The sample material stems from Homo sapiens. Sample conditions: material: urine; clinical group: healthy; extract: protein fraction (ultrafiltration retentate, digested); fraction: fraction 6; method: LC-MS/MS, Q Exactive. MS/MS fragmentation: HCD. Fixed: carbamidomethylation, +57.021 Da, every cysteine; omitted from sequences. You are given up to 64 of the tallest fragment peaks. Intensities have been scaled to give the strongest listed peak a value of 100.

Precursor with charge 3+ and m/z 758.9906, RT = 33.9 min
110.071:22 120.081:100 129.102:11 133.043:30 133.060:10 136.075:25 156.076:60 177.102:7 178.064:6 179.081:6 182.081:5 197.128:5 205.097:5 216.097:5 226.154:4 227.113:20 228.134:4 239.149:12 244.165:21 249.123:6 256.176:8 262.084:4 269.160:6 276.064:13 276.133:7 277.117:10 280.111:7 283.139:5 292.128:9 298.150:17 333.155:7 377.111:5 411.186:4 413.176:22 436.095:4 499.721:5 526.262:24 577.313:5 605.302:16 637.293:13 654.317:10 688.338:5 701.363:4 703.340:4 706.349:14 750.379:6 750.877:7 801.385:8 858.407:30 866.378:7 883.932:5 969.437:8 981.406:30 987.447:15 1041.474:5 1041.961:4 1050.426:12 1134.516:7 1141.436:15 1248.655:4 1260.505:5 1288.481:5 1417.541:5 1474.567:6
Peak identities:
b2-NH3++: 120.081
y1: 156.076
y8: 858.407
imm(C(cam)): 133.043
b8: 981.406
imm(Y): 136.075
y5: 526.262
y4: 413.176
imm(H): 110.071
y2: 227.113
y3: 298.150
b5: 605.302
b9: 1141.436
y9: 987.447
b6: 706.349
y6-NH3: 637.293
internal CD: 276.064
b2-NH3: 239.149
y6: 654.317
internal FE: 277.117
y7: 801.385
y9-H2O: 969.437
b2: 256.176
internal FQ: 276.133
internal GF-CO: 177.102
b7: 866.378
internal GFQ: 333.155
y10: 1134.516
internal FE-CO: 249.123
b12: 1474.567
b6-H2O: 688.338
internal GF: 205.097
internal TCD: 377.111
b11: 1417.541
internal TC: 262.084
internal CDC: 436.095
Peptide: VREGYTCDCFEGFQLDAAH (very strong)
Molecular formula: C97H139N27O33S2 | Precursor mass error: +1.3 ppm | Source protein: Latent-transforming growth factor beta-binding protein 2 (LTBP2, Q14767) | Location: 1751-1769 | Neutral mass: 2273.950 Da | Stretches of unproven order: V1-R2, E3-Y5